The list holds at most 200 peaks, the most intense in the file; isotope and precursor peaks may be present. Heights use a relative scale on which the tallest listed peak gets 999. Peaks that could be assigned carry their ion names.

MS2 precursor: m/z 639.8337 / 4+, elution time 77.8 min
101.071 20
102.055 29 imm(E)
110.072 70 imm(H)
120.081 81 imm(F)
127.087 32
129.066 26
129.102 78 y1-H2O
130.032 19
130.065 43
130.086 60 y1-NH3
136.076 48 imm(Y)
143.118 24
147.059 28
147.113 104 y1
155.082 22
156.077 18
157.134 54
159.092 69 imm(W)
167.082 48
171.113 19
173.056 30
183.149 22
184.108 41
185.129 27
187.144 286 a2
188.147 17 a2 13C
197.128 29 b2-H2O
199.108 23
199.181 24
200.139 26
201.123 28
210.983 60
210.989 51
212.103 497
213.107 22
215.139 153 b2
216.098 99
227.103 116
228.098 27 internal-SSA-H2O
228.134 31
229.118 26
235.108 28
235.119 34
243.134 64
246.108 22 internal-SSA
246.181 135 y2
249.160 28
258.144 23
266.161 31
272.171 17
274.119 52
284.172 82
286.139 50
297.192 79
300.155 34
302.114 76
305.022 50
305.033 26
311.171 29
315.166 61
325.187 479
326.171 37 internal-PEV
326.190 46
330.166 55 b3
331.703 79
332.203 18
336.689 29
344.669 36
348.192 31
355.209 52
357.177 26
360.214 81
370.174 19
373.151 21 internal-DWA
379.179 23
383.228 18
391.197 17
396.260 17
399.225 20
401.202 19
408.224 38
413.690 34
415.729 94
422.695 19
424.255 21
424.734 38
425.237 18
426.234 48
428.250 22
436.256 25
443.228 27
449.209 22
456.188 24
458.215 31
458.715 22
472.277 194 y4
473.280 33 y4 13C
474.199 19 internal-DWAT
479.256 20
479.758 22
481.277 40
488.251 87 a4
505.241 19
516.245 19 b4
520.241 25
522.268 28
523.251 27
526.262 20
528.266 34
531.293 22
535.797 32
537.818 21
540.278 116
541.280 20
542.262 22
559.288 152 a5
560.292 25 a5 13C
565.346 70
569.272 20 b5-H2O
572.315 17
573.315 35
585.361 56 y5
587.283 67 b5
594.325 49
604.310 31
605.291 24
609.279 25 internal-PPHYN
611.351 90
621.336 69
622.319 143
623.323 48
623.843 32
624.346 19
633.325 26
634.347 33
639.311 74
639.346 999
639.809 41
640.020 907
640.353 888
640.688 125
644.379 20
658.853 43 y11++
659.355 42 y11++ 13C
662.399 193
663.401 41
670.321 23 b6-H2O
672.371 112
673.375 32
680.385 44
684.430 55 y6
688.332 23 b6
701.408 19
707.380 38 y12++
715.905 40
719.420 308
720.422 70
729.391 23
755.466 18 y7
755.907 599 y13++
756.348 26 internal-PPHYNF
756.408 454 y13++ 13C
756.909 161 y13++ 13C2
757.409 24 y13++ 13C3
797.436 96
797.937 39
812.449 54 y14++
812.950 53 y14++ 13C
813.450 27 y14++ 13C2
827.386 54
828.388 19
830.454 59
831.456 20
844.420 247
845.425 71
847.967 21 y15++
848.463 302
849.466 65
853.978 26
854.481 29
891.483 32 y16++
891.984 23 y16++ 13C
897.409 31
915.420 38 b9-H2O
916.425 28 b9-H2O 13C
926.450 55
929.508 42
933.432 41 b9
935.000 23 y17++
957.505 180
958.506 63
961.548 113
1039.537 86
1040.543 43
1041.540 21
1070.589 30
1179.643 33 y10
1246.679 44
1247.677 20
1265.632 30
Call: TLDWATSSAIPPHYNFAVLPEVK (99%)
PTMs: none
Molecular formula: C120H178N28O34
Calculated mass: 2555.3060 Da
Cleavages seen: 18 of 22
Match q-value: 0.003
Observed mass: 2555.306 Da
Order not fixed by the main ion series: T1-L2, Y14-F16, P20-E21

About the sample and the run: Origin (species): Bacillus subtilis subsp. subtilis str. 168. The proteins had been digested by trypsin. The instrument in this experiment was Q Exactive HF.